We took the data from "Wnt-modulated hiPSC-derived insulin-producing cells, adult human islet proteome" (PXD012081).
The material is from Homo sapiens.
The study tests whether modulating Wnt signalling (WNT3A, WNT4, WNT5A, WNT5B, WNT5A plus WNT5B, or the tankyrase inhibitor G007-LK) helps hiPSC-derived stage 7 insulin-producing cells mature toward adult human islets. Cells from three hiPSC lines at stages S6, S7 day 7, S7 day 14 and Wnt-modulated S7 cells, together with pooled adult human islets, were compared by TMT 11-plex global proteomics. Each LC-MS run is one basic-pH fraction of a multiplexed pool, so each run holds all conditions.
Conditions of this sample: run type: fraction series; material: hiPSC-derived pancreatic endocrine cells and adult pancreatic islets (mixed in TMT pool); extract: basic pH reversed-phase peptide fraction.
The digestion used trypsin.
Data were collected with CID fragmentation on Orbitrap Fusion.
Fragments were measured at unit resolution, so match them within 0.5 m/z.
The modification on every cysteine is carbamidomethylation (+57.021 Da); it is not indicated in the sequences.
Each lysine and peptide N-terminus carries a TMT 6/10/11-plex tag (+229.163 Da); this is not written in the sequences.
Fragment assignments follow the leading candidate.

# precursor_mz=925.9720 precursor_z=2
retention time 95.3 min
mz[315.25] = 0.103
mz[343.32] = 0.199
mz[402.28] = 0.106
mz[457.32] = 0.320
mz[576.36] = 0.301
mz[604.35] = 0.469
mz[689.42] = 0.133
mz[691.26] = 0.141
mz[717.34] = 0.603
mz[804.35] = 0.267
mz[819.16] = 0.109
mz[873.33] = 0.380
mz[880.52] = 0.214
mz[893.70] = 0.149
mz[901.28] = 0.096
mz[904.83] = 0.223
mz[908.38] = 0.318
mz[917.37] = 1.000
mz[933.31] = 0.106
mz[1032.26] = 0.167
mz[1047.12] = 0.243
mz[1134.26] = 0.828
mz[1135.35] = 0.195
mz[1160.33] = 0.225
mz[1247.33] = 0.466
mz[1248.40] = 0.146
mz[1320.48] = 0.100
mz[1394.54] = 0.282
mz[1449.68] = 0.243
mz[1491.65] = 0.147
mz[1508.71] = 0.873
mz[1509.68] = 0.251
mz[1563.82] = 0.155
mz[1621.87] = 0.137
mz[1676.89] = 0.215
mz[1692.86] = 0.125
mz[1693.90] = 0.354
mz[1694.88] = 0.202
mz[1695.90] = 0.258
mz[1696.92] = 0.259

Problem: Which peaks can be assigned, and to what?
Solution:
| m/z | ion |
|---|---|
| 402.28 | y3 +NIR |
| 691.26 | y5 +CE |
| 819.16 | y6 +Q |
| 933.31 | y7 +N |
| 1047.12 | y8 +N |
| 1134.26 | y9 +S |
| 1247.33 | y10 +L |
| 1394.54 | y11 +F |
| 1508.71 | y12 +N |
| 343.32 | b1 +I |
| 457.32 | b2 +N |
| 604.35 | b3 +F |
| 717.34 | b4 +L |
| 804.35 | b5 +S |
| 1032.26 | b7 +NN |
| 1160.33 | b8 +Q |
| 1320.48 | b9 +C |
| 1449.68 | b10 +E |
| 1563.82 | b11 +N |
| 1676.89 | b12 +I |
| 1491.65 | y12-NH3 |
| 901.28 | b6-NH3 |
| 315.25 | a1 |
| 576.36 | a3 |
| 689.42 | a4 |
| 1135.35 | y9 M+1 |
| 1248.40 | y10 M+1 |
| 1509.68 | y12 M+1 |

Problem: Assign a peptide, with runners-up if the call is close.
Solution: {"INFLSNNQCENIR": "99%"}

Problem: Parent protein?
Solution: Origin recognition complex subunit 3 (ORC3, Q9UBD5), residues 355 to 367.

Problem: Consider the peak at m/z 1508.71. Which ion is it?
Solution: The peak at m/z 1508.71 is assigned to y12, which represents the last 12 residues (NFLSNNQCENIR), charge 1+.

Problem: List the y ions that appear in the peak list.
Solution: y3, y5, y6, y7, y8, y9, y10, y11 and y12.

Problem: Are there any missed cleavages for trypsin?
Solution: No missed cleavages.